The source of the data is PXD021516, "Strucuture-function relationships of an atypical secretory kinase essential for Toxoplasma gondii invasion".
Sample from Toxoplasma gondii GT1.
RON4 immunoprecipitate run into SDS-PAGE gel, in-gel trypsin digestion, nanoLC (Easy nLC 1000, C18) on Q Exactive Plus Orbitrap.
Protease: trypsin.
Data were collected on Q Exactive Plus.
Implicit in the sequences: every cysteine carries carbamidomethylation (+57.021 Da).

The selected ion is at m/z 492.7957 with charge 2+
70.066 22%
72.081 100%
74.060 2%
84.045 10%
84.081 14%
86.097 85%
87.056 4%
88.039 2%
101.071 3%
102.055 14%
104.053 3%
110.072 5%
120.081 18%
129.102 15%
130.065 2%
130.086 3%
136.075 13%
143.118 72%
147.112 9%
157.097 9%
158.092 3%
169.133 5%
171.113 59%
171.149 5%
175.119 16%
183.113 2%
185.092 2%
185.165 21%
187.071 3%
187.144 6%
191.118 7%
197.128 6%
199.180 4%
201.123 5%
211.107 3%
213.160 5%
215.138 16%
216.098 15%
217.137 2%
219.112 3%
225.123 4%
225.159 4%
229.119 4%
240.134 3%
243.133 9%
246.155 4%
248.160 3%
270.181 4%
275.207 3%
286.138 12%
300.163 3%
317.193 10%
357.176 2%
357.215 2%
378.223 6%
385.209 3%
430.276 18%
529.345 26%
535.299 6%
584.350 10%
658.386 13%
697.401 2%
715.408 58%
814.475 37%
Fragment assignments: imm(V) = 72.081; imm(E-H2O) = 84.045; imm(L/I) = 86.097; imm(E) = 102.055; int VG-CO = 129.102; a2 = 143.118; int VG = 157.097; y1-NH3 = 158.092; b2 = 171.113; y1 = 175.119; int VL-CO = 185.165; int GE = 187.071; int EV-CO = 201.123; int EV-H2O = 211.107; int VL = 213.160; int EV = 229.119; y2 = 246.155; b3 = 270.181; int VGE = 286.138; y3-NH3 = 300.163; y3 = 317.193; int VVGE = 385.209; y4 = 430.276; y5 = 529.345; y6 = 658.386; y7-H2O = 697.401; y7 = 715.408; y8 = 814.475
Putative peptide: AVVGEVLAAR
Est. probability: 0.99
Close rivals: none close
Modified residues: none
Precursor error: +0.5 ppm
Share of listed intensity explained: 73%
Cleavages seen: 8 of 9
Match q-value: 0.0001